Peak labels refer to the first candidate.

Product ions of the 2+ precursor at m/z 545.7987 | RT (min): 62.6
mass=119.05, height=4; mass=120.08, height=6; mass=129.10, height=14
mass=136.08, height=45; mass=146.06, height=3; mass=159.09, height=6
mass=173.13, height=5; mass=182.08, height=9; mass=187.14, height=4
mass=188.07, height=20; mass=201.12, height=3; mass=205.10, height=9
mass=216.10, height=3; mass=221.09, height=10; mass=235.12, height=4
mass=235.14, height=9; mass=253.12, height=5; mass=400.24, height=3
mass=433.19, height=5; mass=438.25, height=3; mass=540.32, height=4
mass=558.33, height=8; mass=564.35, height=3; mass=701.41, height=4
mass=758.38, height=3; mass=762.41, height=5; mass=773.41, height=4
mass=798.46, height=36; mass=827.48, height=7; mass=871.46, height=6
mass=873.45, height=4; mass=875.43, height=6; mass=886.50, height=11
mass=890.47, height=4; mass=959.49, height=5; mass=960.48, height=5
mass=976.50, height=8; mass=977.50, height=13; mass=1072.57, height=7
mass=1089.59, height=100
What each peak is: 205.10 [y1] | 762.41 [y6] | 890.47 [y7] | 977.50 [y8] | 201.12 [b2] | 558.33 [b5] | 886.50 [b8] | 873.45 [y7-NH3] | 959.49 [y8-H2O] | 960.48 [y8-NH3] | 540.32 [b5-H2O] | 173.13 [a2] | 159.09 [W immonium]
Top candidate: ISQKTLSQW, very high, 99%
Modifications: none; Elemental formula: C49H79N13O15; Theoretical neutral mass: 1089.5819 Da; Cleavages seen: 5 of 8; Protein match: Mannose-6-phosphate isomerase (MPI, P34949); Location: 66-74; Organism: Homo sapiens; Neutral mass: 1089.583 Da

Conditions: Sample organism: Homo sapiens. Sample details: material: primary tumor tissue (colon); clinical group: colorectal adenocarcinoma; extract: HLA class I peptides (W6/32 immunoprecipitation). The samples were not digested with a protease. Instrument: Orbitrap Ascend.